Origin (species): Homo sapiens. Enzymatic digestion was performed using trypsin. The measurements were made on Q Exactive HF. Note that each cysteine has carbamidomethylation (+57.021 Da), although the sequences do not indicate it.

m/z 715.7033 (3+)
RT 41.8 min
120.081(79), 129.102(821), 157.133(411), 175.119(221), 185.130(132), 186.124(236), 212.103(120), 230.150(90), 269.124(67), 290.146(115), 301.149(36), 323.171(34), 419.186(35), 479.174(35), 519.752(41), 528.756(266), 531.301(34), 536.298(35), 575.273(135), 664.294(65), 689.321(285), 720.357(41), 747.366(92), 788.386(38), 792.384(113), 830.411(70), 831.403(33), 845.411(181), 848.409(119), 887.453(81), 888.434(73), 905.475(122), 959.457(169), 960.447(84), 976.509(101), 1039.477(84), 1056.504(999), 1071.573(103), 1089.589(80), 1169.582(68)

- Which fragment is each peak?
  175.119	y1 +R
290.146	y2 +D
419.186	y3 +E
575.273	y5 +GV
689.321	y6 +N
788.386	y7 +V
845.411	y8 +G
959.457	y9 +N
1056.504	y10 +P
528.756	y10^2
1169.582	y11 +I
888.434	y16^2
185.130	b2 +AL
747.366	b7
848.409	b8 +T
976.509	b9 +K
1089.589	b10 +I
1039.477	y10-NH3
519.752	y10-H2O^2
830.411	b8-H2O
1071.573	b10-H2O
536.298	b10-H2O^2
157.133	a2
186.124	internal GK
212.103	internal PN
230.150	internal TK
269.124	internal PNG
301.149	internal GKD
479.174	internal DDFT
120.081	F immonium

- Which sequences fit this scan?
  ALGKDDFTKIPNGVNGVEDR (very strong, 99%)

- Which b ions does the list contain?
  b2, b7, b8, b9 and b10.

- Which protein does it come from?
  Dihydropyrimidinase (DPYS, Q14117), residues 336 to 355.

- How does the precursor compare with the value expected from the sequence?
  The m/z should be 715.7027 in theory, so the error is +0.9 ppm.